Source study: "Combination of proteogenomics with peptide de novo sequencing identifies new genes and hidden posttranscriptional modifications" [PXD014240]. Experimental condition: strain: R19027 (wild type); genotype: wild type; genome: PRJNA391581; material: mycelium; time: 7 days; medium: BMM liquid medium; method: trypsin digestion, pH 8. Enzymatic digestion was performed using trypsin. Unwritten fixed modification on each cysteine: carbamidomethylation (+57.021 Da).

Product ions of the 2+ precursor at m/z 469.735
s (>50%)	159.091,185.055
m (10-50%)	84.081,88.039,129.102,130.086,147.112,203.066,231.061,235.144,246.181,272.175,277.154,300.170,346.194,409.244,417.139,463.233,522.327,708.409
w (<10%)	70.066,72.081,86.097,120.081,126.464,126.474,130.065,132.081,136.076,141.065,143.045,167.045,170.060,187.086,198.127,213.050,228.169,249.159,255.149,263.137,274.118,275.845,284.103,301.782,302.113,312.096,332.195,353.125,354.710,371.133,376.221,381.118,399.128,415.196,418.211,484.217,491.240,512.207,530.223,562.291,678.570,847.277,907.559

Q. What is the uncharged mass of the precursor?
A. Taking the proton mass 1.00728 off the m/z and then multiplying by 2 gives 937.455 Da.

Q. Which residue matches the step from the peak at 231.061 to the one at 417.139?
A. A difference of 186.078 is observed; it matches tryptophan (W), residue mass 186.079.

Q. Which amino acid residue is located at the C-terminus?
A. It is lysine (K).

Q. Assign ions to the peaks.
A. immonium V (72.081) | immonium K-NH3 (84.081) | immonium L/I (86.097) | a1 (88.039) | y1-H2O (129.102) | y1-NH3 (130.086) | immonium Y (136.076) | y1 (147.112) | immonium W (159.091) | a2 (203.066) | b2-H2O (213.050) | y2-H2O (228.169) | b2 (231.061) | internal-YV-CO (235.144) | y2 (246.181) | internal-LY-CO (249.159) | internal-YV (263.137) | internal-WL-CO (272.175) | internal-DW-CO (274.118) | internal-LY (277.154) | internal-WL (300.170) | internal-DW (302.113) | y5-NH3^2 (346.194) | y5^2 (354.710) | internal-LYV (376.221) | b3-H2O (399.128) | y3 (409.244) | internal-DWL (415.196) | b3 (417.139) | internal-WLY (463.233) | b4-H2O (512.207) | y4 (522.327) | b4 (530.223) | y5 (708.409)

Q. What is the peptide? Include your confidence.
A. {"DDWLYVK": "firm"}

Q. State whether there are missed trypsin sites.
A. Count: 0.

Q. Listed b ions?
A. b2, b3 and b4.